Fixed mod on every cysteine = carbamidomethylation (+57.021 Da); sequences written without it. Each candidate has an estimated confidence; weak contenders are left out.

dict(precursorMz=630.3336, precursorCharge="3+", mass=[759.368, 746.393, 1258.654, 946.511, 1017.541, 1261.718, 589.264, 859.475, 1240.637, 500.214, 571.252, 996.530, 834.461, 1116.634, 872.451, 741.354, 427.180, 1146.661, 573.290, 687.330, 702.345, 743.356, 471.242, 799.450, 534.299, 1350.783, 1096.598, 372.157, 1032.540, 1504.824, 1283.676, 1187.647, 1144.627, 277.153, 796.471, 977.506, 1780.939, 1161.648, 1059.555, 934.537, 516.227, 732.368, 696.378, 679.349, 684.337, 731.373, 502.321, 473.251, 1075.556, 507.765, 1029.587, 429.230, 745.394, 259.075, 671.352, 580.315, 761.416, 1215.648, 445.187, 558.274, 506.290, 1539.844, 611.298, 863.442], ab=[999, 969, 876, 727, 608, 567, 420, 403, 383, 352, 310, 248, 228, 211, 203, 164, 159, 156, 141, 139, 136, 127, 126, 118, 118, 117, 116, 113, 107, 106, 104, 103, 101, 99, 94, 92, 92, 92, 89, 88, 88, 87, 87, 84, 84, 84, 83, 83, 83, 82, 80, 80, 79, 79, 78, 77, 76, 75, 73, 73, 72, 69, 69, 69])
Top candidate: EM[+15.9949]LQALGLASIDELIEK
Estimated probability: 0.99
PTMs: oxidation on M2
Matched intensity: 49%
Bonds covered: 8 of 16
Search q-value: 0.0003
Source protein: Glycine dehydrogenase (decarboxylating), mitochondrial (Gldc, Q91W43)
Taxon: Mus musculus
Measured neutral mass: 1887.979 Da
Ion assignments: {"b2-H2O": 259.075, "b3-H2O": 372.157, "int. IDEL": 471.242, "b4-H2O": 500.214, "y4": 502.321, "b5-H2O": 571.252, "b5": 589.264, "b6-H2O": 684.337, "b6": 702.345, "a7": 731.373, "b7-H2O": 741.354, "y6": 746.393, "b7": 759.368, "y7": 859.475, "b8": 872.451, "y8": 946.511, "y9": 1017.541, "y11": 1187.647}

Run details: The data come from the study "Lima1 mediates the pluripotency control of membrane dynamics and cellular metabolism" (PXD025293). Organism of origin: Mus musculus. Sample conditions: treatment: proximity-dependent biotinylation of Lima1 interactors; extract: anti-biotin antibody enrichment of biotinylated peptides. Digestion of the proteins employed trypsin. Acquired on timsTOF Pro. Multiply charged fragments may be listed at their singly charged m/z, since the data were charge-deconvoluted.